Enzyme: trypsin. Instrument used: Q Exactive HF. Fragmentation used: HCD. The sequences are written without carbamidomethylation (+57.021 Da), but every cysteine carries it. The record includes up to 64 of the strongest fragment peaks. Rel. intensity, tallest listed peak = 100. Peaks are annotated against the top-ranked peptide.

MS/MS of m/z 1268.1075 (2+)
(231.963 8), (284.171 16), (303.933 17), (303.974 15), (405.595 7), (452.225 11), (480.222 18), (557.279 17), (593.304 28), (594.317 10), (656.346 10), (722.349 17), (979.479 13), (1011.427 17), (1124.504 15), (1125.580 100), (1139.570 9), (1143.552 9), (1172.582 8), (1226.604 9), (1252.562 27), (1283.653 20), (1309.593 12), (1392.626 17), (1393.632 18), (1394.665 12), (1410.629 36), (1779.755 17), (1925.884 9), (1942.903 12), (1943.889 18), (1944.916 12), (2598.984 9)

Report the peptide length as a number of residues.
A total of 22 residues.

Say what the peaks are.
284.171 -> y2 +HK, 557.279 -> y4 +SW, 656.346 -> y5 +V, 1125.580 -> y9, 1283.653 -> y11 +GT, 1942.903 -> y16, 480.222 -> b5, 593.304 -> b6 +L, 722.349 -> b7 +E, 1011.427 -> b9 +CE, 1124.504 -> b10 +L, 1252.562 -> b11 +Q, 1309.593 -> b12 +G, 1410.629 -> b13 +T, 1394.665 -> y12-NH3, 1925.884 -> y16-NH3, 1392.626 -> b13-H2O, 1393.632 -> b13-NH3, 452.225 -> a5

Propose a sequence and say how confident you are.
GADVHLECELQGTPPFQVSWHK
Confidence: confident
Alternatives: n/a